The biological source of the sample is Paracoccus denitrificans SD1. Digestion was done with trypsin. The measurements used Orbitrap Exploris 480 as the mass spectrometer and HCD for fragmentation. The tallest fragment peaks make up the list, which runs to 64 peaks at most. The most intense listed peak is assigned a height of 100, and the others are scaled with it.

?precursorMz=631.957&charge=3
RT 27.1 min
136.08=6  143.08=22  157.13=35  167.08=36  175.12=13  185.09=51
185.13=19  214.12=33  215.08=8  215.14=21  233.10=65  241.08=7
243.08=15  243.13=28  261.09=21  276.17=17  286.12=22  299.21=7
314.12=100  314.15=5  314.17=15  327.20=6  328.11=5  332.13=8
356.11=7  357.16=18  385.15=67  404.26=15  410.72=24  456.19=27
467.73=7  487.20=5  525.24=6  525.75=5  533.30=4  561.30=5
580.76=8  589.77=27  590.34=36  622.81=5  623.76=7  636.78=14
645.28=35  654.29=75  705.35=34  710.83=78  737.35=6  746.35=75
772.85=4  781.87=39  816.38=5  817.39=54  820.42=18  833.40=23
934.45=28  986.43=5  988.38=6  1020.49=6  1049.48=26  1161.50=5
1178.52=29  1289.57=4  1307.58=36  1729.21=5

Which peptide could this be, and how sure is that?
EMAAAIEEDTQDGETRK (prob. 0.99)

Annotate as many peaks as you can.
143.08 → internal-AA
157.13 → internal-AI-CO
185.13 → internal-AI
214.12 → internal-AAA
215.14 → internal-IE-CO
233.10 → a2
243.08 → b2-H2O
243.13 → internal-IE
261.09 → b2
314.12 → b3-H2O
314.17 → internal-AIE
327.20 → internal-AAAI
332.13 → b3
385.15 → b4-H2O
404.26 → y3
456.19 → b5-H2O
467.73 → y8++
487.20 → internal-IEED
525.24 → y9++
533.30 → y4
580.76 → y10-H2O++
589.77 → y10++
645.28 → y11-H2O++
654.29 → y11++
705.35 → y6
710.83 → y12++
737.35 → y13-H2O++
746.35 → y13++
772.85 → y14-H2O++
781.87 → y14++
816.38 → y7-NH3
817.39 → y15++
833.40 → y7
934.45 → y8
1049.48 → y9
1161.50 → y10-NH3
1178.52 → y10
1289.57 → y11-H2O
1307.58 → y11

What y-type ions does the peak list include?
y3, y4, y6, y7, y8, y9, y10, y11, y12, y13, y14 and y15.

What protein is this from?
TRAP transporter small permease protein (Pden_1565, A1B2C1), residues 191 to 207.

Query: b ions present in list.
b2 and b3.